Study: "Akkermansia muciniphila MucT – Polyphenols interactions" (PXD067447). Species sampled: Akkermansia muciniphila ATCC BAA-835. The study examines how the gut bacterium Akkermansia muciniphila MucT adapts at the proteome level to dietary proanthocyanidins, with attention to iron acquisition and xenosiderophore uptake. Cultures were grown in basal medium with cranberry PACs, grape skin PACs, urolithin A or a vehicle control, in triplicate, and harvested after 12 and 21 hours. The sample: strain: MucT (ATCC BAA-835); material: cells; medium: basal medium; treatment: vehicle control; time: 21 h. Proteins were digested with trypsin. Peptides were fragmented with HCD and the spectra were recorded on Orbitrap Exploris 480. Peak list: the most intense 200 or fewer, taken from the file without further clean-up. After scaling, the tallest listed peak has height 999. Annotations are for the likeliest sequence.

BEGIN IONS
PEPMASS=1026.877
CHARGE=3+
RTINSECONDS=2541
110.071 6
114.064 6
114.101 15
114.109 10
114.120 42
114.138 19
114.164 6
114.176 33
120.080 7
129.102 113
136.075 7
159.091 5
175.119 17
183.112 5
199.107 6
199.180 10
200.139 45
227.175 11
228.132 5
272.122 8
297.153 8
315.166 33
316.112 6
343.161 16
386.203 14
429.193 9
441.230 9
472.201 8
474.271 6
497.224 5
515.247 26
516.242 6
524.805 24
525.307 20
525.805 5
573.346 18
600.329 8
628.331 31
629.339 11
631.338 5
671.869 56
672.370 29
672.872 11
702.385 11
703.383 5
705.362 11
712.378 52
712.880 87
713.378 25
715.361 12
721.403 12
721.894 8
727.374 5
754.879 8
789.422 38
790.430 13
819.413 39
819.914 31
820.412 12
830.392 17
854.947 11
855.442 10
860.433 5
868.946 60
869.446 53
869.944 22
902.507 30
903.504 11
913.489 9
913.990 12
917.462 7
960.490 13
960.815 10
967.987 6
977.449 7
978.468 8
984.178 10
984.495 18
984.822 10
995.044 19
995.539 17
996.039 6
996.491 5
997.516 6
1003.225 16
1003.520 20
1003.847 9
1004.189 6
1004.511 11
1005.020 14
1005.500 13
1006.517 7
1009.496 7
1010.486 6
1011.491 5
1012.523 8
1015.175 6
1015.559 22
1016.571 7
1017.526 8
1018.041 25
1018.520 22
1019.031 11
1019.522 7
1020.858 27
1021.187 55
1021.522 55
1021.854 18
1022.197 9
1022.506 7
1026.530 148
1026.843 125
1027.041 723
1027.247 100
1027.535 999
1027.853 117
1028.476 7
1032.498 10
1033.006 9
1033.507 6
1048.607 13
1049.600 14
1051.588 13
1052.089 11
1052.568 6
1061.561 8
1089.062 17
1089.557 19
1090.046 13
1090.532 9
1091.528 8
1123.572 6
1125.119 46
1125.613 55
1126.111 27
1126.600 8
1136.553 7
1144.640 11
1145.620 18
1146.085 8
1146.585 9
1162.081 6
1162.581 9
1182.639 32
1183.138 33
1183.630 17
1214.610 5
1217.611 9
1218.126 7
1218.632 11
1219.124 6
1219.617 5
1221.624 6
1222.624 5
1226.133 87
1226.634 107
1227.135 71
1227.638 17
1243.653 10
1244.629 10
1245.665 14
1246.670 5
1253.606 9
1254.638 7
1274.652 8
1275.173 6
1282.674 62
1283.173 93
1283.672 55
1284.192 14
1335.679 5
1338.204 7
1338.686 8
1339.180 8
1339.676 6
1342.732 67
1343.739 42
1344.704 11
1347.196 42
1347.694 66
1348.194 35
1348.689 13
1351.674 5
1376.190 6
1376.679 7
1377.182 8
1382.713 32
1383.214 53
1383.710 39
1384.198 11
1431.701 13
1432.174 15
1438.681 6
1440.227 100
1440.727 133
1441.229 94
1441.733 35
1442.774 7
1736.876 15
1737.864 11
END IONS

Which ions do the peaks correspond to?
- 474.271: y4
- 573.346: y5 +V
- 702.385: y6 +E
- 789.422: y7 +S
- 902.507: y8 +I
- 1144.640: y10 +EL
- 1245.665: y11 +T
- 1342.732: y12 +P
- 671.869: y12^2
- 721.403: y13^2 +V
- 995.044: y17^2
- 1051.588: y18^2 +I
- 1125.119: y19^2 +F
- 1182.639: y20^2 +D
- 1226.133: y21^2 +S
- 1282.674: y22^2 +L
- 1347.196: y23^2 +E
- 1382.713: y24^2 +A
- 1440.227: y25^2 +D
- 960.490: y25^3
- 200.139: b2 +AK
- 315.166: b3 +D
- 386.203: b4 +A
- 515.247: b5 +E
- 628.331: b6 +L
- 715.361: b7 +S
- 830.392: b8 +D
- 977.449: b9 +F
- 1090.532: b10 +I
- 1253.606: b11 +Y
- 705.362: b12^2 +R
- 754.879: b13^2 +V
- 819.413: b14^2 +E
- 1736.876: b15 +V
- 868.946: b15^2
- 917.462: b16^2 +P
- 967.987: b17^2 +T
- 1032.498: b18^2 +E
- 1089.062: b19^2 +L
- 1145.620: b20^2 +I
- 129.102: y1-18
- 712.880: y13-17^2
- 1217.611: y21-17^2
- 1338.204: y23-18^2
- 1338.686: y23-17^2
- 1431.701: y25-17^2
- 183.112: b2-17
- 297.153: b3-18
- 860.433: b15-17^2
- 1244.629: b22-18^2
- 1020.858: p-18^3
- 199.107: PT internal
- 199.180: LI-28 internal
- 227.175: LI internal
- 316.112: DAE internal
- 441.230: PTEL internal
- 120.080: imm. F
- 136.075: imm. Y
- 629.339: b6 iso1
- 672.370: y12^2 iso1
- 672.872: y12^2 iso2
- 703.383: y6 iso1
- 713.378: y13-17^2 iso1
- 790.430: y7 iso1
- 819.914: b14^2 iso1
- 820.412: b14^2 iso2
- 869.446: b15^2 iso1
- 869.944: b15^2 iso2
- 903.504: y8 iso1
- 995.539: y17^2 iso1
- 996.039: y17^2 iso2
- 1021.187: p-18^3 iso1
- 1021.522: p-18^3 iso2
- 1021.854: p-18^3 iso3
- 1033.006: b18^2 iso1
- 1033.507: b18^2 iso2
- 1052.089: y18^2 iso1
- 1089.557: b19^2 iso1
- 1091.528: b10 iso1
- 1125.613: y19^2 iso1
- 1126.111: y19^2 iso2
- 1183.138: y20^2 iso1
- 1183.630: y20^2 iso2
- 1226.634: y21^2 iso1
- 1227.135: y21^2 iso2
- 1227.638: y21^2 iso3
- 1246.670: y11 iso1
- 1283.173: y22^2 iso1
- 1283.672: y22^2 iso2
- 1339.180: y23-17^2 iso1
- 1339.676: y23-17^2 iso2
- 1343.739: y12 iso1
- 1347.694: y23^2 iso1
- 1348.194: y23^2 iso2
- 1348.689: y23^2 iso3
- 1383.214: y24^2 iso1
- 1383.710: y24^2 iso2
- 1440.727: y25^2 iso1
- 1441.229: y25^2 iso2
- 1441.733: y25^2 iso3

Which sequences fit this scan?
AKDAELSDFIYRVEVPTELISEVRNGK
Match confidence: 99%